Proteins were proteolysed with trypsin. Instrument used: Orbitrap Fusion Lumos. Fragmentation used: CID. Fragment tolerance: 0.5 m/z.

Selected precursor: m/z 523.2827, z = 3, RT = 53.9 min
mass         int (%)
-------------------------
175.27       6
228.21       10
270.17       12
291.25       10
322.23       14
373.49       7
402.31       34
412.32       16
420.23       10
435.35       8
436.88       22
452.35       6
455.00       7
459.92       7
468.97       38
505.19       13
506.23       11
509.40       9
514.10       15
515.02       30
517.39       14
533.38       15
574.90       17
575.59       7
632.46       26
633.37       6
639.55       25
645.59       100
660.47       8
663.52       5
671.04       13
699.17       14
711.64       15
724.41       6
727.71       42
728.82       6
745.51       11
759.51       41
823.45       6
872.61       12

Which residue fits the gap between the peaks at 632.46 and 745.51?
A gap of 113.05 fits leucine or isoleucine (L/I), residue mass 113.08.

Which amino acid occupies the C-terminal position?
Lysine (K).

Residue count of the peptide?
Residues: 15.

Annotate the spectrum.
y3 at 291.25; y4 at 420.23; y5 at 533.38; y6 at 632.46; y7 at 745.51; y7^2 at 373.49; b7 at 724.41; b8 at 823.45; b8^2 at 412.32; b9^2 at 468.97; b11^2 at 574.90; b12^2 at 639.55; b14^2 at 711.64; y4-H2O at 402.31; b9-H2O^2 at 459.92; b10-H2O^2 at 509.40; p-H2O^3 at 517.39; y6 M+1 at 633.37

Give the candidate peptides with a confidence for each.
1) THDGLAEVLVLEGSK (99%)

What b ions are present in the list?
b7, b8, b9, b11, b12 and b14.

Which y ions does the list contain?
y3, y4, y5, y6 and y7.